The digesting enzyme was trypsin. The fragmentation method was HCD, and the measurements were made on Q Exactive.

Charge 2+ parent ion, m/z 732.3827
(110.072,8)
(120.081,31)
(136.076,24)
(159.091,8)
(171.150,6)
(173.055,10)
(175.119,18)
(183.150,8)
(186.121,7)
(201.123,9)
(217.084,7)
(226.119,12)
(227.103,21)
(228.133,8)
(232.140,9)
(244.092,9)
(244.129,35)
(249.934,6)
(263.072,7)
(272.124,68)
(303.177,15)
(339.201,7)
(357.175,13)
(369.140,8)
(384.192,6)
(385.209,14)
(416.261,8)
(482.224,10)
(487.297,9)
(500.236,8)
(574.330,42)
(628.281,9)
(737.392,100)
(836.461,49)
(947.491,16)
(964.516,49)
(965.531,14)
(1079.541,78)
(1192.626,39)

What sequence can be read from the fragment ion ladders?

The precursor at m/z 732.3827, charge 2+, has a neutral mass of 1462.751 Da.

Starting from water plus a proton (19.018), the y series reads from the C-terminus:
y1 175.119: +156.101 = R
y2 232.140: +57.021 = G
y3 303.177: +71.037 = A
y4 416.261: +113.084 = L/I
y5 487.297: +71.036 = A
y6 574.330: +87.033 = S
y7 737.392: +163.062 = Y
y8 836.461: +99.069 = V
y9 964.516: +128.055 = Q
y10 1079.541: +115.025 = D
y11 1192.626: +113.085 = L/I
Taking the last y ion from MH+ leaves 271.13 = a gap (could be D + R, in either order)

In the b series, reading runs from the N-terminus and begins at a proton (1.007):
b2 173.055: +172.048 = a gap (could be D + G, in either order)
b3 272.124: +99.069 = V
b4 385.209: +113.085 = L/I
b5 500.236: +115.027 = D

These steps get as far as {172.048}VLDQVYSALAGR, leaving the gaps open. I and L are not distinguished.

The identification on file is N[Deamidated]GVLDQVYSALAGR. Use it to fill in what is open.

Gap 172.048 -> N[Deamidated]G (172.048)
Its calculated mass is 1462.742 Da, and the precursor gives 1462.751.

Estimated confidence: 0.98
Ions assigned:
175.119  y1
232.140  y2
303.177  y3
416.261  y4
487.297  y5
574.330  y6
737.392  y7
836.461  y8
964.516  y9
1079.541  y10
1192.626  y11
173.055  b2
272.124  b3
385.209  b4
500.236  b5
947.491  y9-NH3
482.224  b5-H2O
244.129  a3
228.133  int(QV)
244.092  int(DQ)
357.175  int(LDQ)
136.076  Imm-Y